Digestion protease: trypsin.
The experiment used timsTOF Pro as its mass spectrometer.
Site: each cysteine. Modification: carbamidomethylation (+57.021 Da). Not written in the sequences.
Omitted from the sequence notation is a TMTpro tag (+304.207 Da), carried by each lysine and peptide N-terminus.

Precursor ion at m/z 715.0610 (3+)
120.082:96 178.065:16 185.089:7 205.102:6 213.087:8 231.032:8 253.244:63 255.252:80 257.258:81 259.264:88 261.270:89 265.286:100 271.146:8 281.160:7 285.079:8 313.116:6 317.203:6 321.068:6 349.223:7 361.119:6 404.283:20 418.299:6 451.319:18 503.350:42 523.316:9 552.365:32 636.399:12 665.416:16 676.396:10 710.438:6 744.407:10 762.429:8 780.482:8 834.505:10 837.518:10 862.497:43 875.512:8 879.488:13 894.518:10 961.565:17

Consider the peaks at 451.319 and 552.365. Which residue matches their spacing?
The peaks are 101.046 apart, matching threonine (T) with residue mass 101.048.

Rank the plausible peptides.
* VVPDFVCQGGDITK [confident, 99%]

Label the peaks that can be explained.
120.082 (F immonium); 404.283 (b1); 451.319 (y1); 503.350 (b2); 552.365 (y2); 780.482 (y4); 834.505 (a5); 862.497 (b5); 894.518 (y6); 961.565 (b6)

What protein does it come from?
E3 SUMO-protein ligase RanBP2 (Ranbp2, A0A8C2QC64), residues 2986 to 2999 (not unique: other genes encoding it, 1).

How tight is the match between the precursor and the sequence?
The mass error is -1.3 ppm, as the calculated m/z is 715.0620.

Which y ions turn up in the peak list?
y1, y2, y4 and y6.